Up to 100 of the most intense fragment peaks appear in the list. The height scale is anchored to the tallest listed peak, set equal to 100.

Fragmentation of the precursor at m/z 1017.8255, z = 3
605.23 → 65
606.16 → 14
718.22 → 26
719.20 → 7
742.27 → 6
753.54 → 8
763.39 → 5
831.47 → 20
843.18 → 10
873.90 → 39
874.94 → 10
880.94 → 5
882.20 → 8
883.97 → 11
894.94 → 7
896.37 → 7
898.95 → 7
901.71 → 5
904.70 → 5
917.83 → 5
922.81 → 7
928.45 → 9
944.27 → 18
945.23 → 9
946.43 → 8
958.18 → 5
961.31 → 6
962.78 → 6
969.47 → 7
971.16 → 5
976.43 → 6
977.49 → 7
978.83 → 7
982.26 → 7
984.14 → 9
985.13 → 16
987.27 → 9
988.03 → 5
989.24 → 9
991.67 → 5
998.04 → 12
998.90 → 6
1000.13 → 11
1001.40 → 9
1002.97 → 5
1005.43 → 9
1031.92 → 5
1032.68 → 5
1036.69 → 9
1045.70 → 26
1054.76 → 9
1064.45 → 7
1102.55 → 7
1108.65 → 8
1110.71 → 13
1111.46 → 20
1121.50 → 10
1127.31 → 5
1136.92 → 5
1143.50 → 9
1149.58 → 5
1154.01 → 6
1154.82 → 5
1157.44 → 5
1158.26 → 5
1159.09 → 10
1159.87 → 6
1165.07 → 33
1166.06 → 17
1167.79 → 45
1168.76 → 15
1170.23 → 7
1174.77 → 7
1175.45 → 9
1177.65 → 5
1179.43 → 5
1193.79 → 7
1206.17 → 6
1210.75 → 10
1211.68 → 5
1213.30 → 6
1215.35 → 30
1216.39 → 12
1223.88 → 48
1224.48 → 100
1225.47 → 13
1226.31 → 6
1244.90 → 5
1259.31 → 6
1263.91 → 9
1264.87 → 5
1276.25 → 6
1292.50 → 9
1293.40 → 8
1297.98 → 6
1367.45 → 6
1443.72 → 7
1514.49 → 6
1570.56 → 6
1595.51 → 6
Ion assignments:
b23(2+) 1224.48
y5 605.23
b22(2+) 1167.79
y6 718.22
b21(2+) 1111.46
y7 831.47
y8 944.27
y5+i 606.16
b20(2+) 1054.76
b19(2+) 1005.43
y8+i 945.23
y6+i 719.20
b17(2+) 917.83
Ranking: {"DGVHDIPEDAQLETAENSSVIIIPECTR": "90%"}
Modified residues: none | Error: +1.4 ppm | Precursor neutral mass: 3050.455 Da | Order not fixed by the main ion series: D1-N17, P24-R28

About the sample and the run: The proteins were cleaved with trypsin. How were the ions fragmented? By CID. Low-resolution MS/MS; allow 0.5 m/z on fragment masses.